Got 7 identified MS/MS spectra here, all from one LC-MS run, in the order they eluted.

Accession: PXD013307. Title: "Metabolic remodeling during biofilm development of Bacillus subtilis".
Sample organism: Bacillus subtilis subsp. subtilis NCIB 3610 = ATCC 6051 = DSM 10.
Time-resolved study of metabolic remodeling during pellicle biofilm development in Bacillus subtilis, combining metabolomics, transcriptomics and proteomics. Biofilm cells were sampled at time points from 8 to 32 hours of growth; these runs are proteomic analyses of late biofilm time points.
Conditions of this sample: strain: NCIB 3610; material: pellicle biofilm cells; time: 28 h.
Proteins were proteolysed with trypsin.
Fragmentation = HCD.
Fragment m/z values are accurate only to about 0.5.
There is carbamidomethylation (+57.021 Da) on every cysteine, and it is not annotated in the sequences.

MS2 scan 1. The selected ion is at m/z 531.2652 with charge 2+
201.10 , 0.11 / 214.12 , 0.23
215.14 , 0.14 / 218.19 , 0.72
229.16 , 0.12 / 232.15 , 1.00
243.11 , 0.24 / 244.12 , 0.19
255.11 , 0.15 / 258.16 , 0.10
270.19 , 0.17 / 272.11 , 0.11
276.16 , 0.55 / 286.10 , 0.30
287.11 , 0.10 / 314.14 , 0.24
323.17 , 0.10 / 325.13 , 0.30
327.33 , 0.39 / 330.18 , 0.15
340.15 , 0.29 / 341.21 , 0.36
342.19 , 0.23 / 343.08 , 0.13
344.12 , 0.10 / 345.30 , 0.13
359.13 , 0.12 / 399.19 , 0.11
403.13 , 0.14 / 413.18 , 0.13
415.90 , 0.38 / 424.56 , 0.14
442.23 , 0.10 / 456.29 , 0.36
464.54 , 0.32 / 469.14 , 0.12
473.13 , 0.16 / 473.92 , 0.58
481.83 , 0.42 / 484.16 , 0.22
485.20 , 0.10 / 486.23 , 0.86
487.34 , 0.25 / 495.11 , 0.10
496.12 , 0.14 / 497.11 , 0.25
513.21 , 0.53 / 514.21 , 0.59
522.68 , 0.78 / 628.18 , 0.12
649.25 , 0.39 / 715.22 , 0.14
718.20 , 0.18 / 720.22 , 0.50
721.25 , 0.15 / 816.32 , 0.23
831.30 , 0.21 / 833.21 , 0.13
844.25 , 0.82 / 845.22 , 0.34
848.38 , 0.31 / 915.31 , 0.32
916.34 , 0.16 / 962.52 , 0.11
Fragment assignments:
  218.19 y2
  473.92 y8^2+
  272.11 b2
  514.21 b4
  628.18 b5
  715.22 b6
  844.25 b7
  915.31 b8
  201.10 y2-17
  255.11 b2-17
  496.12 b4-18
  497.11 b4-17
  330.18 y3-17 or y6-18^2+
  845.22 b7 M+1
  916.34 b8 M+1
Top hit: DRLENSEAK, probability 99%
Error: +0.9 ppm
From protein: Acetyl-coenzyme A synthetase (acsA, P39062)
Order taken from the database: L3-E4

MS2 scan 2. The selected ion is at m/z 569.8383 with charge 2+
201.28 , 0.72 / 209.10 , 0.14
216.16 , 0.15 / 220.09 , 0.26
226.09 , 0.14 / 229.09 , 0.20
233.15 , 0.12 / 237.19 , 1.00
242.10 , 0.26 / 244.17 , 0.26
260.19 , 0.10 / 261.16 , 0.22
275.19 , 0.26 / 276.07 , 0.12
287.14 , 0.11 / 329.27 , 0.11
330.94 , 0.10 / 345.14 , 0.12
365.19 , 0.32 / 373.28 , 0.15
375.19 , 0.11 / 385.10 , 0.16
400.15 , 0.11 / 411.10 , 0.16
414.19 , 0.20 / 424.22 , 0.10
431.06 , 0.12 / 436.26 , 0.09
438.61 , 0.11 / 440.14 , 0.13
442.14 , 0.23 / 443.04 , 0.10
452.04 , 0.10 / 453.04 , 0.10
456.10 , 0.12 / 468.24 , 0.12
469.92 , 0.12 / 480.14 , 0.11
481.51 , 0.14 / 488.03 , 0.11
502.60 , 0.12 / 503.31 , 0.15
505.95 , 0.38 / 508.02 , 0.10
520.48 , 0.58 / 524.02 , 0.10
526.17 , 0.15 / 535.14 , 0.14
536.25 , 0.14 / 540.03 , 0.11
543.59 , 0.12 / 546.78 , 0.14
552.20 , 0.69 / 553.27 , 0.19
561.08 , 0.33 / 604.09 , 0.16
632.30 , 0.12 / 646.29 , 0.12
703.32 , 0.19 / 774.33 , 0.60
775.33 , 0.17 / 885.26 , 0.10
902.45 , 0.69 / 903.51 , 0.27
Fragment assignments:
  503.31 y4
  604.09 y5
  703.32 y6
  774.33 y7
  902.45 y8
  520.48 y9^2+
  237.19 b2
  365.19 b3
  436.26 b4
  535.14 b5
  209.10 a2
  561.08 prec-18^2+
  775.33 y7 M+1
  903.51 y8 M+1
Top hit: VHQAVTSLRK, probability 99%
Error: +0.2 ppm
From protein: Uncharacterized EAL-domain containing protein YkuI (ykuI, O35014)
Order taken from the database: S7-K10

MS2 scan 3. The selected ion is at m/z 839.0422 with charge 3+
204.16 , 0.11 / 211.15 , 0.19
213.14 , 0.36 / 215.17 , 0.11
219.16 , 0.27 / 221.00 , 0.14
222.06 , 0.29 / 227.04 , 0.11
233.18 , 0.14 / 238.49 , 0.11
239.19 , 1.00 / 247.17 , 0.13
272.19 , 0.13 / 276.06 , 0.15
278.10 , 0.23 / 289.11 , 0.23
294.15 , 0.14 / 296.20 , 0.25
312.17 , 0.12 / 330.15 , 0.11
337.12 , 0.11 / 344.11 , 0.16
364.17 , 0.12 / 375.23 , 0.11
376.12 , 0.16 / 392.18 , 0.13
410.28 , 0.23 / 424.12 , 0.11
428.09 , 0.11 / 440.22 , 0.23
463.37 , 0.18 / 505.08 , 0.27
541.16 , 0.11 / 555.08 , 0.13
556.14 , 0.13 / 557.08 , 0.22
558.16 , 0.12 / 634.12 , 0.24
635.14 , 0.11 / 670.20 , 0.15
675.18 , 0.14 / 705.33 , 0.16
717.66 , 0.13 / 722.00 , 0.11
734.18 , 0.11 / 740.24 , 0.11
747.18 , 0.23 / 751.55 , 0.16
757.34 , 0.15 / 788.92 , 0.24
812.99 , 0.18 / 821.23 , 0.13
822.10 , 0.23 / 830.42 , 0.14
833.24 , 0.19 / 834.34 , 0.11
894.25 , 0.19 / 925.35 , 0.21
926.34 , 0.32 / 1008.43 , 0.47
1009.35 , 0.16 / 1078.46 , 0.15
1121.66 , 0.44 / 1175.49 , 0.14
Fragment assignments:
  440.22 y3
  670.20 y5
  717.66 y11^2+
  247.17 b2
  344.11 b3
  219.16 a2
Top hit: VFPDMTYNILDEDEYDDHRK, probability 90%
Error: +1.5 ppm
From protein: Nucleoside triphosphate/diphosphate phosphatase (ygaC, Q796Z1)
Order taken from the database: V1-F2, D4-I9, L10-Y15, H18-K20

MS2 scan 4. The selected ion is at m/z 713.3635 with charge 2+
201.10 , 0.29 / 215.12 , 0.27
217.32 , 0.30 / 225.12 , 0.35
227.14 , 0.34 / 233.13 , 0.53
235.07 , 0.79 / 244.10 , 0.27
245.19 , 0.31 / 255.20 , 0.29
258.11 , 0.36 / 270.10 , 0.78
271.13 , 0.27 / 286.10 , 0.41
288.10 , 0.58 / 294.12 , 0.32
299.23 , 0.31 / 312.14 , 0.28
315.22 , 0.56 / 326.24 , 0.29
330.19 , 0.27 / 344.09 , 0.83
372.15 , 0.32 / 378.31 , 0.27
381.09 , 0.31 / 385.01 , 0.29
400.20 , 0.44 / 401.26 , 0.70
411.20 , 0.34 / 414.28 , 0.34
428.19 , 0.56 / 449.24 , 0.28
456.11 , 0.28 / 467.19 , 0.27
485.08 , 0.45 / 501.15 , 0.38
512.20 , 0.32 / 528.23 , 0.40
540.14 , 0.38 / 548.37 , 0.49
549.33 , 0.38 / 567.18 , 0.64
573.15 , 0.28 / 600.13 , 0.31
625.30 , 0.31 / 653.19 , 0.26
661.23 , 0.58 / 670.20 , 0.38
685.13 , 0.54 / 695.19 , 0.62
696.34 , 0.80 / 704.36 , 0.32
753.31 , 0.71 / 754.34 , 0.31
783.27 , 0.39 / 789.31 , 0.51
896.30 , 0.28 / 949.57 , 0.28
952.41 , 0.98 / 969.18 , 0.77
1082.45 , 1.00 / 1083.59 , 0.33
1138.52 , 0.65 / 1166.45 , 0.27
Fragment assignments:
  401.26 y3
  548.37 y4
  661.23 y5
  789.31 y6
  952.41 y7
  1138.52 y8
  288.10 b3
  270.10 b3-18
  456.11 b4-18
  704.36 prec-18^2+
Top hit: STVWYQIFPER, probability 99%
Error: +2.5 ppm
Order taken from the database: S1-V3, P9-R11

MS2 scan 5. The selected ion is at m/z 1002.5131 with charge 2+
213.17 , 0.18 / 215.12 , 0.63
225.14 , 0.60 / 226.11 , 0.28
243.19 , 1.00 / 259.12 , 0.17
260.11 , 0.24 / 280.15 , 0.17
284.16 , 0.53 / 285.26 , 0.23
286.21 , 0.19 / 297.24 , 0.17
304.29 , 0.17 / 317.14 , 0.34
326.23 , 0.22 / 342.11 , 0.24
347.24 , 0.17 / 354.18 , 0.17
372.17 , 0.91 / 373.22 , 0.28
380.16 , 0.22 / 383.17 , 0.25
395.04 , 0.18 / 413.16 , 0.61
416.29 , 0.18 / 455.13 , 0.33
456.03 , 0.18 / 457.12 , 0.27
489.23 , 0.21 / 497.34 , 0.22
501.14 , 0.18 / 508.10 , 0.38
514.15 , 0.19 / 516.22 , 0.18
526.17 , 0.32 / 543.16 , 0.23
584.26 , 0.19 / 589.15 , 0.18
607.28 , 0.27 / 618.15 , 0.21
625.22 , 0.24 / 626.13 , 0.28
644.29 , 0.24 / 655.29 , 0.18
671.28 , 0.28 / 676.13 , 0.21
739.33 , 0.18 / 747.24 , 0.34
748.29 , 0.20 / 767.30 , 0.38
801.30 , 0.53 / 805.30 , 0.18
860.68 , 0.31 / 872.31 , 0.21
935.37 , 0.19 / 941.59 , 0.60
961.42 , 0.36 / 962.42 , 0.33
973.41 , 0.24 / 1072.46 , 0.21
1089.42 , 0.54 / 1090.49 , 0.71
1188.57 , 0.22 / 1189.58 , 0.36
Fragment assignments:
  489.23 y4
  618.15 y5
  747.24 y6
  860.68 y7
  961.42 y8
  1089.42 y9
  1188.57 y10
  243.19 b2
  372.17 b3
  1072.46 y9-17
  225.14 b2-18
  354.18 b3-18
  215.12 a2
  457.12 a4
  373.22 b3 M+1
  748.29 y6 M+1
Top hit: IEEIETTVQTIEENISR, probability 99%
Error: +2.9 ppm
From protein: Putative ATP-binding protein YdiF (ydiF, O05519)
Order taken from the database: I1-E2, I4-T7, N14-R17

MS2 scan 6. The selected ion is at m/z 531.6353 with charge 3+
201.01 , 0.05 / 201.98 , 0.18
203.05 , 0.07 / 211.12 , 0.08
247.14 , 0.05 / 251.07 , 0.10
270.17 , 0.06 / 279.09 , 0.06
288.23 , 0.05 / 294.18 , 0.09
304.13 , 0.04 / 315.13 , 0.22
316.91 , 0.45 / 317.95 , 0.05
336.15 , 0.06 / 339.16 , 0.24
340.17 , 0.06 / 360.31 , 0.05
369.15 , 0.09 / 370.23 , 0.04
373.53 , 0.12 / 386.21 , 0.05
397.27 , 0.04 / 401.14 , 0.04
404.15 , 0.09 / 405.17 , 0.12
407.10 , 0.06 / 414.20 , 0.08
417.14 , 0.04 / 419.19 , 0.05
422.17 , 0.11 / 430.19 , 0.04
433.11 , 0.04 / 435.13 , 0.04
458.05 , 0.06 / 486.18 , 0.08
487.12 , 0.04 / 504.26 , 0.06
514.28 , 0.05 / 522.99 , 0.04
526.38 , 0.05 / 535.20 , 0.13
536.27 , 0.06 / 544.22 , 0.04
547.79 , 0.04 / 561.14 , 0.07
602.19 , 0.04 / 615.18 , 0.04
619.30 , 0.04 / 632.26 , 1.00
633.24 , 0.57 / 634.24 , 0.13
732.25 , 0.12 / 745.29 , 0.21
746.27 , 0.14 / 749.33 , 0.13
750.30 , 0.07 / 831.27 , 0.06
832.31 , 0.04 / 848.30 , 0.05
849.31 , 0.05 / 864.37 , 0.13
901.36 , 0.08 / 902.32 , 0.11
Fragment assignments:
  294.18 y2
  422.17 y3
  535.20 y4
  632.26 y5
  316.91 y5^2+
  745.29 y6
  201.98 b2
  315.13 b3
  414.20 b4
  561.14 b5
  749.33 b7
  848.30 b8
  404.15 y3-18
  405.17 y3-17
  544.22 b5-17
  732.25 b7-17
  536.27 y4 M+1
  750.30 b7 M+1
Top hit: SNLVFMGVLPLQFK, probability 99%
Error: +2.8 ppm
From protein: Aconitate hydratase A (citB, P09339)
Order taken from the database: S1-N2, M6-G7, F13-K14

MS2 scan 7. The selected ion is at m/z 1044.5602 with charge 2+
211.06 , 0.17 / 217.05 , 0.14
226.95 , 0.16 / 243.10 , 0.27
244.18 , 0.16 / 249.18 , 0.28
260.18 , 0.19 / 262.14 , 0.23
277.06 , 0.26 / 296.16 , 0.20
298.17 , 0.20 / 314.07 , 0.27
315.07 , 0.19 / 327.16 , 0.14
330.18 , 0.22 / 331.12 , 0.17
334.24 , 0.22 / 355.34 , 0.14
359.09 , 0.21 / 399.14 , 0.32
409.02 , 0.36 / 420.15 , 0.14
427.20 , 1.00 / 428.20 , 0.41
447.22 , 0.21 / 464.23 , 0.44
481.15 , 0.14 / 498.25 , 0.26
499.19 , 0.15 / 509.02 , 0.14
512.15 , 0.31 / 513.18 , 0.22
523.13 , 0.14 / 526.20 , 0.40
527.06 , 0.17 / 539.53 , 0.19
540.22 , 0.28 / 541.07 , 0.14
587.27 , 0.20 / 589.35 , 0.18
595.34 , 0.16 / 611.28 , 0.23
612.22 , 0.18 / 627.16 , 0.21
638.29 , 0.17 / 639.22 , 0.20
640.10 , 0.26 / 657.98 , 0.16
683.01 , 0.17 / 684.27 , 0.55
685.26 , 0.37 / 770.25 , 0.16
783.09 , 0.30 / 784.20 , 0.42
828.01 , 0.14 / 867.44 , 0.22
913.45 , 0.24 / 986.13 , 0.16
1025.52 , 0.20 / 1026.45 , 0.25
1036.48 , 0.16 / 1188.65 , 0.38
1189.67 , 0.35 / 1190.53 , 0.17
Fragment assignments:
  260.18 y2
  464.23 y4
  627.16 y5
  684.27 y6
  1025.52 y9
  1188.65 y10
  211.06 b2
  298.17 b3
  427.20 b4
  540.22 b5
  639.22 b6
  243.10 y2-17
  447.22 y4-17
  399.14 a4
  611.28 a6
  1189.67 y10 M+1
Top hit: LPSELVNFYLEVGYGFIK, probability 99%
Error: +3.8 ppm
From protein: Immunity protein YxxD (yxxD, P40737)
Order taken from the database: L1-P2, N7-F8, L10-V12, G15-F16, I17-K18